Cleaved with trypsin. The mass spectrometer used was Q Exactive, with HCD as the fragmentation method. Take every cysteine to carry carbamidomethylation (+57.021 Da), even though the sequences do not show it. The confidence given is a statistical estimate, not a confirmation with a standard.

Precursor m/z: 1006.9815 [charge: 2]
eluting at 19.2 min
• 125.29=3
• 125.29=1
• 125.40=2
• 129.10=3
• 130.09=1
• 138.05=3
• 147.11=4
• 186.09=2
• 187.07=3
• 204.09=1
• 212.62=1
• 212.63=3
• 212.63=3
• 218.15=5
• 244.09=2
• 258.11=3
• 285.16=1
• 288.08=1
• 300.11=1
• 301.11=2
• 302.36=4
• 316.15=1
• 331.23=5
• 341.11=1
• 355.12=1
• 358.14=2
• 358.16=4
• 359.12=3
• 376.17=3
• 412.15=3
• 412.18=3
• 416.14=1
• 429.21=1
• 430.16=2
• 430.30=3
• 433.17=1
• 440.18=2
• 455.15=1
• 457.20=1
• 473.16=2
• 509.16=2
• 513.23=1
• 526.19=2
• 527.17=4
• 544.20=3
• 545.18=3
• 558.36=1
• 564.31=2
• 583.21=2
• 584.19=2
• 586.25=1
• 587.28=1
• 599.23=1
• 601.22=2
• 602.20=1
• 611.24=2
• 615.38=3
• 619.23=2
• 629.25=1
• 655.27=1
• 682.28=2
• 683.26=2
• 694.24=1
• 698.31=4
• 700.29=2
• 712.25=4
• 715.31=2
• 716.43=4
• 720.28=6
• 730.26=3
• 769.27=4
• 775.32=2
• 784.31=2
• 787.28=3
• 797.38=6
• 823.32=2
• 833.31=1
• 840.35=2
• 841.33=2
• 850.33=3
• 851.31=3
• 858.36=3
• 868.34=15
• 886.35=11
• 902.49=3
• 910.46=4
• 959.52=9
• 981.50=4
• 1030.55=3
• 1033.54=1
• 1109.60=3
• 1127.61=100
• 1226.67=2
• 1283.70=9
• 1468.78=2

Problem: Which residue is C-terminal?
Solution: The residue is lysine (K).

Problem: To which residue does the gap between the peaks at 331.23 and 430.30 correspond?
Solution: Peak-to-peak difference 99.07; matches valine (V), residue mass 99.07.

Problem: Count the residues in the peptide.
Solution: 22 residues.

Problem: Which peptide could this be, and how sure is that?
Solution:
1. GEAGDDGQGVPAGGETGQVLAK, 99%

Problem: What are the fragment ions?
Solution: 1127.61 y(12) | 868.34 b(10)-18 | 886.35 b(10) | 1283.70 y(14) | 959.52 y(10) | 331.23 y(3) | 218.15 y(2) | 716.43 y(7) | 527.17 b(6)-18 | 769.27 b(9)-18 | 712.25 b(8)-18 | 147.11 y(1) | 359.12 internal AGDD | 787.28 b(9) | 1109.60 y(12)-18 | 615.38 y(6) | 412.18 internal PAGGE | 730.26 b(8) | 858.36 a(10) | 1030.55 y(11) | 412.15 b(5)-18 | 430.30 y(4) | 187.07 b(2) | 545.18 b(6) | 258.11 b(3) | 129.10 y(1)-18 | 902.49 y(9) | 244.09 internal AGD | 1226.67 y(13) | 430.16 b(5) | 1468.78 y(16) | 584.19 b(7)-18 | 186.09 internal GQ | 564.31 y(12)^2 | 301.11 internal DGQ | 358.14 internal DGQG | 416.14 internal DDGQ | 130.09 y(1)-17 | 285.16 internal QGV | 602.20 b(7) | 513.23 internal PAGGET | 558.36 y(5) | 288.08 internal GDD

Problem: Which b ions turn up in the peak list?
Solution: b2, b3, b5, b6, b7, b8, b9 and b10.